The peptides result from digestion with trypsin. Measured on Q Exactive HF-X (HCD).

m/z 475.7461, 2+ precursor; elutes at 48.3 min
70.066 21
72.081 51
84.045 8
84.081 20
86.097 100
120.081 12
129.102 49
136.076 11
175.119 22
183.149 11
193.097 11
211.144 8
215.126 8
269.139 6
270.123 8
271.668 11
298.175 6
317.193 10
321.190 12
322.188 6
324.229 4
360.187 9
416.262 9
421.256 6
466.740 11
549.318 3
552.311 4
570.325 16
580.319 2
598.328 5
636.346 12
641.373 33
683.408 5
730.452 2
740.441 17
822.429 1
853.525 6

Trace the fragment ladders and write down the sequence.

Precursor m/z 475.7461 at 2+ works out to 949.478 Da neutral mass.

y ladder from the C-terminus, baseline water + proton = 19.018:
y1 175.119: +156.101 = R
y2 322.188: +147.069 = F
y3 421.256: +99.068 = V
y4 549.318: +128.062 = Q
y5 636.346: +87.028 = S
y6 822.429: +186.083 = W
Remaining mass between the last y ion and MH+: 128.06 = Q

Match: QWSQVFR, calculated mass 949.477 Da.

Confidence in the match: 99%
Annotation: 72.081 = imm(V), 84.045 = imm(Q-17), 120.081 = imm(F), 175.119 = y1, 322.188 = y2, 421.256 = y3, 466.740 = precursor-18^2+, 549.318 = y4, 636.346 = y5, 822.429 = y6